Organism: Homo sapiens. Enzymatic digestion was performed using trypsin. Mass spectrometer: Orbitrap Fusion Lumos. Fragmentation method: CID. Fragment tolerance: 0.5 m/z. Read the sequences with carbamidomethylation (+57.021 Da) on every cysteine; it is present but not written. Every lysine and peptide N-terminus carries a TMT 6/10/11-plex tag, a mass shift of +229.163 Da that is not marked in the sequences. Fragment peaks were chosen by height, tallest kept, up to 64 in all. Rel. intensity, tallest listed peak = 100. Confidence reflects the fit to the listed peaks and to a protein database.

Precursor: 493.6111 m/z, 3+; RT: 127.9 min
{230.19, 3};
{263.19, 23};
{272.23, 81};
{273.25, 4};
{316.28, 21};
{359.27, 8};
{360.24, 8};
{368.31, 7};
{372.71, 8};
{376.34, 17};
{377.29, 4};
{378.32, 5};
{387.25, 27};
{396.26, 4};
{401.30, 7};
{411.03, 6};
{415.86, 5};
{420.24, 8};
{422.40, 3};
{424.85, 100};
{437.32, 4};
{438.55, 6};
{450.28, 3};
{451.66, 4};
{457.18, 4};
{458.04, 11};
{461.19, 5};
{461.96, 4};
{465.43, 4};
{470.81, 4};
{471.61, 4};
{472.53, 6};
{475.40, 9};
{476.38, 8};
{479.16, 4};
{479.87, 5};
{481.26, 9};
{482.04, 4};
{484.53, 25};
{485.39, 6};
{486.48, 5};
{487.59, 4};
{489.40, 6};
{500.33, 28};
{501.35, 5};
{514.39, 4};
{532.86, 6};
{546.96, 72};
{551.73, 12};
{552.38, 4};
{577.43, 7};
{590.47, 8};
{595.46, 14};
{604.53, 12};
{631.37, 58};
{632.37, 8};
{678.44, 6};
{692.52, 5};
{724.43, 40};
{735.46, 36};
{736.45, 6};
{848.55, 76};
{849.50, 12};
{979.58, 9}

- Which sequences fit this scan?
  SIFTGLMIDPR (prob. 99%)

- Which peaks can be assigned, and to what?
  272.23 [y2], 316.28 [y5(2+)], 359.27 [b5-H2O(2+)], 368.31 [b5(2+)], 372.71 [y6(2+)], 387.25 [y3], 401.30 [y7(2+)], 424.85 [b6(2+)], 481.26 [b7-H2O(2+)], 500.33 [y4], 501.35 [y4 isotope], 546.96 [b8(2+)], 577.43 [b3], 595.46 [b9-H2O(2+)], 604.53 [b9(2+)], 631.37 [y5], 632.37 [y5 isotope], 678.44 [b4], 735.46 [b5], 736.45 [b5 isotope], 848.55 [b6], 849.50 [b6 isotope], 979.58 [b7]